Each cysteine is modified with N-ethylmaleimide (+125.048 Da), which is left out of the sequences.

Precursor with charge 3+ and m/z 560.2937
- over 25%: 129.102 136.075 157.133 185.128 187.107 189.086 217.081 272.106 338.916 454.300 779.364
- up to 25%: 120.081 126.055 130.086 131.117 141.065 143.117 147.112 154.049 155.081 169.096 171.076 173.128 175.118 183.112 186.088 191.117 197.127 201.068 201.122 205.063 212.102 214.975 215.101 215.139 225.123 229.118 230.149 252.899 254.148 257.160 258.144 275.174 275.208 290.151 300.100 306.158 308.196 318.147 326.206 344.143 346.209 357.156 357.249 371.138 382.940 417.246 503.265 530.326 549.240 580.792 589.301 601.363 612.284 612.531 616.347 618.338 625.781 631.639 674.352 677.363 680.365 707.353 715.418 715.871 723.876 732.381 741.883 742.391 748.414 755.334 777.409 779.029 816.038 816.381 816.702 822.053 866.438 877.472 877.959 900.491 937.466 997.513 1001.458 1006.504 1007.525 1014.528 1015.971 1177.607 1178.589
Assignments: 147.112: y(1) +K | 275.208: y(2) +K | 503.265: y(3) +C | 616.347: y(4) +L | 715.418: y(5) +V | 900.491: y(7) +GQ | 1014.528: y(8) +N | 1177.607: y(9) +Y | 589.301: y(9)^2+ | 674.352: y(11)^2+ +GL | 185.128: b(2) +AL | 779.364: b(7) | 129.102: y(1)-H2O | 130.086: y(1)-NH3 | 997.513: y(8)-NH3 | 580.792: y(9)-NH3^2+ | 157.133: a(2) | 318.147: internal LM(ox)G | 136.075: Imm-Y
Possible peptides: {"ALM(ox)GLYNGQVLCKK": "almost certain"}
PTMs: oxidation on M3
Mass error: +0.6 ppm
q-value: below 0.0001
Source protein: Trifunctional enzyme subunit alpha, mitochondrial (Hadha, Q64428)
Taxon: Rattus norvegicus
Observed mass: 1677.859 Da

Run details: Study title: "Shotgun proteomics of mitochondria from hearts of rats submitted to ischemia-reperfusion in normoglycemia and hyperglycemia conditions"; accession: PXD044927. Organism of origin: Rattus norvegicus. The sample: material: cardiac mitochondria; treatment: ex vivo ischemia-reperfusion; medium: hyperglycemic Krebs-Henseleit buffer. Proteins were subjected to digestion with trypsin. Run on Q Exactive HF.